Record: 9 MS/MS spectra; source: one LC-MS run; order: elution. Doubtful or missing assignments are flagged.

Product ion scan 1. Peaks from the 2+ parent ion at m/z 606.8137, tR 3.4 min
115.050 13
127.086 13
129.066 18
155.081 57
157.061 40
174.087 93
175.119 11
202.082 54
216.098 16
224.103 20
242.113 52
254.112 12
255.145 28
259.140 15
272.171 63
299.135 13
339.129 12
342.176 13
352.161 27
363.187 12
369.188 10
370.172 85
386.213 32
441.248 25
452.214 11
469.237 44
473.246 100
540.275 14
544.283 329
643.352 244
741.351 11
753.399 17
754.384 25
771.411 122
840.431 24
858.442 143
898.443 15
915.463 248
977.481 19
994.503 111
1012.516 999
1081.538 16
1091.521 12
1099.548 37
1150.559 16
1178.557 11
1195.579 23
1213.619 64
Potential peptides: no confident match

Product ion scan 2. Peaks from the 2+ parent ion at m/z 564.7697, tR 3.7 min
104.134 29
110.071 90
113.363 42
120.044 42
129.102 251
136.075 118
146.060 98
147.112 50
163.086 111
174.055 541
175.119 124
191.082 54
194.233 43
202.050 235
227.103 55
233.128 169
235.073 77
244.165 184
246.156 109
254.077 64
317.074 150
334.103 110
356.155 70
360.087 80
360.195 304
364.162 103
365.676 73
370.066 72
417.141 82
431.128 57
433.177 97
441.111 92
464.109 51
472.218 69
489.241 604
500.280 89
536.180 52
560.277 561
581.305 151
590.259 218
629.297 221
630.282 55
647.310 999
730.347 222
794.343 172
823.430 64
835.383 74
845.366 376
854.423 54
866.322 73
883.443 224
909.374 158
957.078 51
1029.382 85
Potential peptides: no reliable match

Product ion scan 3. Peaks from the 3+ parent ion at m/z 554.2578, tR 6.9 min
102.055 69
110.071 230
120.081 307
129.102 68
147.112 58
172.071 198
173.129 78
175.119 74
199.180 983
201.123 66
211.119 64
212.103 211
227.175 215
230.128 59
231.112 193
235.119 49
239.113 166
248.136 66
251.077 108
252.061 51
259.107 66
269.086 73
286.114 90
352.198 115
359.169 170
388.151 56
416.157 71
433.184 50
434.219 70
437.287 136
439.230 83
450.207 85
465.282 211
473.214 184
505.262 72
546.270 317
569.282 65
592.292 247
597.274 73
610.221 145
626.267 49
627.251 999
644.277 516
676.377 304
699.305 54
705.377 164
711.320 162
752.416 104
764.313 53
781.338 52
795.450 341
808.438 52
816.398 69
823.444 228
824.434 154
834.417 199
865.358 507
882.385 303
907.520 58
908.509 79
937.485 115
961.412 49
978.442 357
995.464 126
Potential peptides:
1. LSNSSLC[Carbamidomethyl]SIEEEHR (less likely)
Ion assignments:
102.055 69 immonium E
110.071 230 immonium H
120.081 307 none
129.102 68 none
147.112 58 none
172.071 198 none
173.129 78 a_2+
175.119 74 y_1+
199.180 983 none
201.123 66 b_2+
211.119 64 none
212.103 211 none
227.175 215 none
230.128 59 none
231.112 193 none
235.119 49 none
239.113 166 none
248.136 66 none
251.077 108 none
252.061 51 none
259.107 66 none
269.086 73 none
286.114 90 none
352.198 115 none
359.169 170 none
388.151 56 none
416.157 71 none
433.184 50 none
434.219 70 none
437.287 136 none
439.230 83 none
450.207 85 y_7++
465.282 211 none
473.214 184 none
505.262 72 none
546.270 317 none
569.282 65 none
592.292 247 none
597.274 73 none
610.221 145 none
626.267 49 none
627.251 999 none
644.277 516 none
676.377 304 none
699.305 54 y_5+
705.377 164 none
711.320 162 none
752.416 104 none
764.313 53 none
781.338 52 none
795.450 341 none
808.438 52 none
816.398 69 none
823.444 228 none
824.434 154 none
834.417 199 none
865.358 507 none
882.385 303 y_7-NH3+
907.520 58 none
908.509 79 none
937.485 115 none
961.412 49 none
978.442 357 none
995.464 126 none

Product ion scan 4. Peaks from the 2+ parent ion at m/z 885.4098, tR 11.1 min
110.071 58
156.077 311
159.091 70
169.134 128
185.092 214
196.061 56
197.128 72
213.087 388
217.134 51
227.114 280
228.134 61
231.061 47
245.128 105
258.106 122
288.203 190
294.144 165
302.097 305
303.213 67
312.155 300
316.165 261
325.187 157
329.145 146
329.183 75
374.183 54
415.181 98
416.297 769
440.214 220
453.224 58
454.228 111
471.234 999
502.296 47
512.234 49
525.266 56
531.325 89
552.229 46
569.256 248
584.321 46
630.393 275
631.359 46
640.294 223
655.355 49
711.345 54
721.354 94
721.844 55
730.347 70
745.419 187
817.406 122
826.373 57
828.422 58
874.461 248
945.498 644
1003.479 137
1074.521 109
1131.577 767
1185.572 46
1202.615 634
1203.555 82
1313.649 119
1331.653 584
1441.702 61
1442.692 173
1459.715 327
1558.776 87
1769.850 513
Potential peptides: none found

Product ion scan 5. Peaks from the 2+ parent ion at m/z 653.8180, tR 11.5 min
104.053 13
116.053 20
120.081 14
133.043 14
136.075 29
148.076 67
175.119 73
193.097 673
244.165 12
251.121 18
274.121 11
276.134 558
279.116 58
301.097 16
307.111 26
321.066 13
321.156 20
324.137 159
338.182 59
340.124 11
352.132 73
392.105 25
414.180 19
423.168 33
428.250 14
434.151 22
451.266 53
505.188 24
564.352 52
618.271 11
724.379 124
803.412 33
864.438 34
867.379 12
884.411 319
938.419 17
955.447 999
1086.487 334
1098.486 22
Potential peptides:
1. QNNFPMFPSPK (about even)
2. YYERNELYR with an M+1 precursor (less likely)
Different peptides fit this precursor.
Ion assignments (first sequence):
104.053 13 immonium M
116.053 20 none
120.081 14 immonium F
133.043 14 none
136.075 29 none
148.076 67 none
175.119 73 none
193.097 673 none
244.165 12 y_2+
251.121 18 none
274.121 11 none
276.134 558 none
279.116 58 none
301.097 16 none
307.111 26 none
321.066 13 none
321.156 20 none
324.137 159 none
338.182 59 none
340.124 11 b_3-NH3+
352.132 73 none
392.105 25 none
414.180 19 none
423.168 33 none
428.250 14 y_4+
434.151 22 none
451.266 53 none
505.188 24 none
564.352 52 none
618.271 11 none
724.379 124 none
803.412 33 y_7+
864.438 34 none
867.379 12 none
884.411 319 none
938.419 17 none
955.447 999 none
1086.487 334 none
1098.486 22 none

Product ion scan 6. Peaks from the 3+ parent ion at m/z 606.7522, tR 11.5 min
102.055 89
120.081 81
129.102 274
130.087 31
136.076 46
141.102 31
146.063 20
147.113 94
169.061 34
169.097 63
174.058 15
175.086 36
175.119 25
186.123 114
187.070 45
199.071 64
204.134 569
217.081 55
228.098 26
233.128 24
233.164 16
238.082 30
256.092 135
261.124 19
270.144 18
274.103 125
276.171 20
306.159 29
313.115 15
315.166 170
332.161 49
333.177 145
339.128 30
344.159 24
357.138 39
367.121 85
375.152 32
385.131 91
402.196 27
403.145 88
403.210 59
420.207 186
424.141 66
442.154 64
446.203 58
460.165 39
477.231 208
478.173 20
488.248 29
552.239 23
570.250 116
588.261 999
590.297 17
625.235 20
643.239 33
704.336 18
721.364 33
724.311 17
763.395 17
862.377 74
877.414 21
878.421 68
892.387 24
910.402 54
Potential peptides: no confident match

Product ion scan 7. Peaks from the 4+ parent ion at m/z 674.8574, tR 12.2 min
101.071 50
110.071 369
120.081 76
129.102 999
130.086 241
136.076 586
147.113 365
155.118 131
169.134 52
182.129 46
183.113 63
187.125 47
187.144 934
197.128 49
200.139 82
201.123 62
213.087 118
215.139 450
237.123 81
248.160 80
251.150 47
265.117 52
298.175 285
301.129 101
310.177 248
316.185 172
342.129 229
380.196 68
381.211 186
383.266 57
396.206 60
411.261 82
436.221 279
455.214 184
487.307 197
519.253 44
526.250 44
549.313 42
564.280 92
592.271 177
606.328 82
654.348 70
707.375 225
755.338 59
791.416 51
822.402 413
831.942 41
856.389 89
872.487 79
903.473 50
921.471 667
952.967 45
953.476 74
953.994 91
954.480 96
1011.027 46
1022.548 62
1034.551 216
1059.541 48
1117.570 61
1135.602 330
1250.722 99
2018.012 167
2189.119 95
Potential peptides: none found

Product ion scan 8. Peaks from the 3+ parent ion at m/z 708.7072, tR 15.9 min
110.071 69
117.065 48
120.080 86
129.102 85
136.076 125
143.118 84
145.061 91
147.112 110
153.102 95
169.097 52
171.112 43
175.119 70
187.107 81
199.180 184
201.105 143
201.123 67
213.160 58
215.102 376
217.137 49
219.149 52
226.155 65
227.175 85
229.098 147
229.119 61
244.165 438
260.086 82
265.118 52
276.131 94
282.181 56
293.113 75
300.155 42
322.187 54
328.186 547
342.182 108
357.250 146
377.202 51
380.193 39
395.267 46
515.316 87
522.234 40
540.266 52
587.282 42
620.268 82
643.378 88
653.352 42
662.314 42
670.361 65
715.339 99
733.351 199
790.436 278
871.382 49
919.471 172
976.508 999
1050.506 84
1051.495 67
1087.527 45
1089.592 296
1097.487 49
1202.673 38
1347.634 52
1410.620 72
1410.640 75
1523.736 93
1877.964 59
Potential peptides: no confident match

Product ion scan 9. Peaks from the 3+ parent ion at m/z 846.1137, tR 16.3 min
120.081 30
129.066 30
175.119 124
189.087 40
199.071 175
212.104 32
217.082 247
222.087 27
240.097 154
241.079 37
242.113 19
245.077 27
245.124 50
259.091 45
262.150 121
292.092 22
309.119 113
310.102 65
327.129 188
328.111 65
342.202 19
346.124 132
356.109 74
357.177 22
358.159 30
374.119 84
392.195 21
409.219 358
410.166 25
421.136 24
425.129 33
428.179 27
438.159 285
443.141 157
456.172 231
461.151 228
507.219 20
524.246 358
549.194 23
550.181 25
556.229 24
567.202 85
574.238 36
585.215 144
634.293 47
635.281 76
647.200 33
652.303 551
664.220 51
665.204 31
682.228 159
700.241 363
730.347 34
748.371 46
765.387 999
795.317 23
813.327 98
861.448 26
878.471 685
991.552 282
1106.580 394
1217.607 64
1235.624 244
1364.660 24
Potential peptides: no reliable match

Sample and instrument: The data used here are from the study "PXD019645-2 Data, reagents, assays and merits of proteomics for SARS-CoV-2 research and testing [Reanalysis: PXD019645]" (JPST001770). Proteins were subjected to digestion with trypsin. Spectrometer: Orbitrap Fusion Lumos.